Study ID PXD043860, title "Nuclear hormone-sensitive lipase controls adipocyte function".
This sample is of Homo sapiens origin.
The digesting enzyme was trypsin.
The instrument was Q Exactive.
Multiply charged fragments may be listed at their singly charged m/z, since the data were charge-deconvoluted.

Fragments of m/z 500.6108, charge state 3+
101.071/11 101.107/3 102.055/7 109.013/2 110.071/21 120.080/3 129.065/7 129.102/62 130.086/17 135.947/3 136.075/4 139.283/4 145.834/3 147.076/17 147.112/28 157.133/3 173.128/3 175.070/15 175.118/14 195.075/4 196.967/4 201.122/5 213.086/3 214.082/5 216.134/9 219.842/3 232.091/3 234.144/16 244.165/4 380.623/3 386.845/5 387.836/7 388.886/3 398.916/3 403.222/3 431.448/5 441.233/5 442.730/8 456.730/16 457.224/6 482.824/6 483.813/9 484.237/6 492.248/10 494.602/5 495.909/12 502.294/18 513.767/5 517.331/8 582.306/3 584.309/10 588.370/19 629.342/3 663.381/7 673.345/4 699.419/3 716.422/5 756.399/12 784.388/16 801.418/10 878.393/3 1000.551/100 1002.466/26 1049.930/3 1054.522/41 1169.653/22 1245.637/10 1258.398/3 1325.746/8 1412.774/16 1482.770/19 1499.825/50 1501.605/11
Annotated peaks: 147.11 -> y1 +K | 234.14 -> y2 +S | 517.33 -> y5 +AIV | 588.37 -> y6 +A | 716.42 -> y7 +Q | 1169.65 -> y11 | 1325.75 -> y13 +GV | 663.38 -> y13^2 | 1412.77 -> y14 +S | 175.07 -> b2 +SS | 232.09 -> b3 +G | 784.39 -> b8 | 456.73 -> b9^2 +Q | 492.25 -> b10^2 +A | 1054.52 -> b11 +A | 584.31 -> b12^2 +I | 129.10 -> y1-18 | 130.09 -> y1-17 | 216.13 -> y2-18 | 214.08 -> b3-18 | 147.08 -> a2 | 756.40 -> a8 | 494.60 -> p-18^3 | 101.07 -> Q immonium | 101.11 -> K immonium | 110.07 -> H immonium
Proposed peptide: SSGVKSTHQAAIVSK - very high
Calculated monoisotopic mass: 1498.8104 Da
Explained intensity: 49%
Backbone bonds with an ion: 11 of 14
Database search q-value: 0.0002
Source protein: Caldesmon (CALD1, Q05682)
Position in protein: 660-674
Species: Homo sapiens
Measured neutral mass: 1498.811 Da